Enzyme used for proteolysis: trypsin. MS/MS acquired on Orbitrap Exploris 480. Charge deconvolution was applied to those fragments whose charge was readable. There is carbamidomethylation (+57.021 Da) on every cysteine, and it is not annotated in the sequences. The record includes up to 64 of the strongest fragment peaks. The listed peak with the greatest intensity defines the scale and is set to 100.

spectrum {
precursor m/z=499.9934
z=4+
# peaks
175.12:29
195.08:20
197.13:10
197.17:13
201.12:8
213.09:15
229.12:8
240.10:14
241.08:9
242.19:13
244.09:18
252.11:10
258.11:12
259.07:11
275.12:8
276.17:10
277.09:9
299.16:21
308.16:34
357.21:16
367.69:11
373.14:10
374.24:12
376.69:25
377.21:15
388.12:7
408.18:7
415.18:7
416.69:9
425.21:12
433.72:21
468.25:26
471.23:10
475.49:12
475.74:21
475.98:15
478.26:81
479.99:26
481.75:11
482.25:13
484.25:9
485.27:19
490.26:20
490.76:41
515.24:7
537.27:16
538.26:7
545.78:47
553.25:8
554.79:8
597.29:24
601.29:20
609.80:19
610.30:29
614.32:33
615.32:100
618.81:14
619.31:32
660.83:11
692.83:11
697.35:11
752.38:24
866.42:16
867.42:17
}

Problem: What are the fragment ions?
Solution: y1 175.12 | y2 276.17 | y3 377.21 | y4 478.26 | y5 615.32 | y5^2+ 308.16 | y6 752.38 | y6^2+ 376.69 | y7 866.42 | y7^2+ 433.72 | y8^2+ 490.26 | y10^2+ 618.81 | b2 242.19 | b3 357.21 | b4 485.27 | b5 614.32 | y5-H2O^2+ 299.16 | y6-H2O^2+ 367.69 | y7-NH3^2+ 425.21 | y8-NH3^2+ 481.75 | y9-NH3^2+ 545.78 | y10-H2O^2+ 609.80 | b4-NH3 468.25 | b5-NH3 597.29 | int LD-CO 201.12 | int LD 229.12 | int QE-H2O 240.10 | int DQ 244.09 | int NH 252.11 | int QE 258.11 | int EM[+15.9949]-H2O 259.07 | int HH 275.12 | int EM[+15.9949] 277.09 | int DQE 373.14 | y8-NH3^2+ 13C 482.25 | y7 13C 867.42

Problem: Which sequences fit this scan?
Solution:
  KLDQEM[+15.9949]EQLNHHTTTR: confident, 99%

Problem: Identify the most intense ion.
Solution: That peak, m/z 615.32, is y5: the last 5 residues (HTTTR), charge 1+.